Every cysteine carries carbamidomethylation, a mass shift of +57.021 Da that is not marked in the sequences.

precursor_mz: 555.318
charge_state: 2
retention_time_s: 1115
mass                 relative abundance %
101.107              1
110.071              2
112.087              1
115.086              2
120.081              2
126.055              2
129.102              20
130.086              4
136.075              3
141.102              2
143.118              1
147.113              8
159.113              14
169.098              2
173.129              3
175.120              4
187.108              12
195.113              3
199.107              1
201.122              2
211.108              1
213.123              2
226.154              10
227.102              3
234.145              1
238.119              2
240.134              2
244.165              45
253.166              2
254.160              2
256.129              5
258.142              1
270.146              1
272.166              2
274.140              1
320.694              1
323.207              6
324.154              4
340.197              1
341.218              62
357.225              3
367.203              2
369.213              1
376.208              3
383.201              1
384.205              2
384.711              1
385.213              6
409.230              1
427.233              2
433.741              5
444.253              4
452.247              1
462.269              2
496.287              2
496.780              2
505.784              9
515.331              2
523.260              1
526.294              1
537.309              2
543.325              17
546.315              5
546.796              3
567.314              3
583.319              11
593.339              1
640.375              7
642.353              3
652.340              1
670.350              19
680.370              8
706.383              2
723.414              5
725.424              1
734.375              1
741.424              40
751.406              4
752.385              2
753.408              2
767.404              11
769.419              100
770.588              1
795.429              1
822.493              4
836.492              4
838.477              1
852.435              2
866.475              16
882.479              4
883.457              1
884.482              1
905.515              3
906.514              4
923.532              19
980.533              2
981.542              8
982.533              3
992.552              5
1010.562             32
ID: VSSLRPEPPK
Match confidence: confident, 99%
Formula: C49H84N14O15
Share of listed intensity explained: 80%
Observed mass: 1108.621 Da
Stretches of unproven order: none
Peak assignments: 101.107 = K immonium, 112.087 = R-NH3 immonium, 129.102 = y1-H2O, 130.086 = y1-NH3, 147.113 = y1, 159.113 = a2, 169.098 = b2-H2O, 173.129 = int. SL-CO, 187.108 = b2, 195.113 = int. PP, 199.107 = int. PE-CO, 201.122 = int. SL, 226.154 = y2-H2O, 227.102 = int. PE, 244.165 = y2, 254.160 = int. RP, 256.129 = b3-H2O, 272.166 = b5 2+, 274.140 = b3, 320.694 = b6 2+, 323.207 = y3-H2O, 324.154 = int. PEP, 341.218 = y3, 357.225 = int. SLR, 369.213 = b4-H2O, 376.208 = b7-H2O 2+, 383.201 = int. RPE, 385.213 = b7 2+, 433.741 = b8 2+, 444.253 = int. SSLR, 452.247 = y4-H2O, 462.269 = y8 2+, 496.287 = int. LRPE, 496.780 = y9-H2O 2+, 505.784 = y9 2+, 515.331 = a5, 526.294 = b5-NH3, 543.325 = b5, 546.315 = parent-H2O 2+, 567.314 = y5, 640.375 = b6, 706.383 = y6-NH3, 723.414 = y6, 741.424 = a7, 751.406 = b7-H2O, 769.419 = b7, 836.492 = y7, 838.477 = a8, 866.475 = b8, 905.515 = y8-H2O, 906.514 = y8-H2O iso1, 923.532 = y8, 992.552 = y9-H2O, 1010.562 = y9

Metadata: Sample details: run type: standard. Fragmentation type: HCD. The sample consists of synthetic peptides.